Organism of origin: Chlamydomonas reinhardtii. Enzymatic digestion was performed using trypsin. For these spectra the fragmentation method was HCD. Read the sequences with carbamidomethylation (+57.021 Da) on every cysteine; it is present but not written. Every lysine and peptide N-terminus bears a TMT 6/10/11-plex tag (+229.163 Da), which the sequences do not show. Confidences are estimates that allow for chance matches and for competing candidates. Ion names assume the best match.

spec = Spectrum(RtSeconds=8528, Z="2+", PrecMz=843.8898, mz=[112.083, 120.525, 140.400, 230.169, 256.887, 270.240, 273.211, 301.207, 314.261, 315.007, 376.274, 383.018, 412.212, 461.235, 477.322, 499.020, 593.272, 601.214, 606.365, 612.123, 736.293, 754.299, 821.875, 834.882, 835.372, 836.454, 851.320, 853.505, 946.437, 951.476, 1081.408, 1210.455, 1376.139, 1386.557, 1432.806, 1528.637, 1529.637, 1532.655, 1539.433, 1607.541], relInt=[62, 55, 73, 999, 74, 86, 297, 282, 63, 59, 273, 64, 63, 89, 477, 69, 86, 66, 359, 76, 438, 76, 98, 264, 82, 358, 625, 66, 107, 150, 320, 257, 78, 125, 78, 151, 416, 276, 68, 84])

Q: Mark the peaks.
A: {"376.274": "y1+", "477.322": "y2+", "606.365": "y3+", "836.454": "y5+", "951.476": "y6+", "1386.557": "y9+", "301.207": "b1+", "461.235": "b2+", "736.293": "b4+", "851.320": "b5+", "1081.408": "b7+", "1210.455": "b8+", "273.211": "a1+", "593.272": "a3+", "834.882": "precursor-H2O++", "835.372": "precursor-NH3++", "230.169": "whole tag"}

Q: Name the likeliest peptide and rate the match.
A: ACCDDTEETK (near certain, 99%)